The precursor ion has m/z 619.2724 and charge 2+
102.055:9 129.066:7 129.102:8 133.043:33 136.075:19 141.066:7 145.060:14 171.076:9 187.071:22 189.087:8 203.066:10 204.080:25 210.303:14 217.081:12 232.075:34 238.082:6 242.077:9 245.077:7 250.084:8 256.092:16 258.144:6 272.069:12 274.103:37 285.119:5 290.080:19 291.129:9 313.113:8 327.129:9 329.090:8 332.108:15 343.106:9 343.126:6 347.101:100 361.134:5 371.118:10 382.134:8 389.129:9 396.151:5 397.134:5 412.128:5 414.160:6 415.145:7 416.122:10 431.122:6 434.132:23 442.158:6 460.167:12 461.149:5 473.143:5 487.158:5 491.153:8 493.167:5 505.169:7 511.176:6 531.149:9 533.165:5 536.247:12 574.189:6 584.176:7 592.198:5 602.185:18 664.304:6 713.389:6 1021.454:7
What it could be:
1. TDDELQNM(+15.99)QK, very likely
PTMs: oxidation on M8; Mass error: +0.8 ppm; Backbone bonds with an ion: 5 of 9; Source protein: Uncharacterized protein LOC116287358 isoform X1 (LOC116287358, A0A6P8H366); Protein positions: 92-101; Observed mass: 1236.530 Da; Order not fixed by the main ion series: T1-D2, N7-K10
What each peak is: 536.25 = y4 | 664.30 = y5 | 1021.45 = y8 | 217.08 = b2 | 332.11 = b3 | 461.15 = b4 | 129.10 = y1-H2O | 258.14 = y2-NH3 | 713.39 = y6-CH4SO | 189.09 = a2 | 102.06 = imm(E)

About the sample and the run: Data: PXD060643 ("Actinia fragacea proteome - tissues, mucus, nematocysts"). Sample from Actinia fragacea. Digestion of the proteins employed trypsin. The instrument was Q Exactive HF.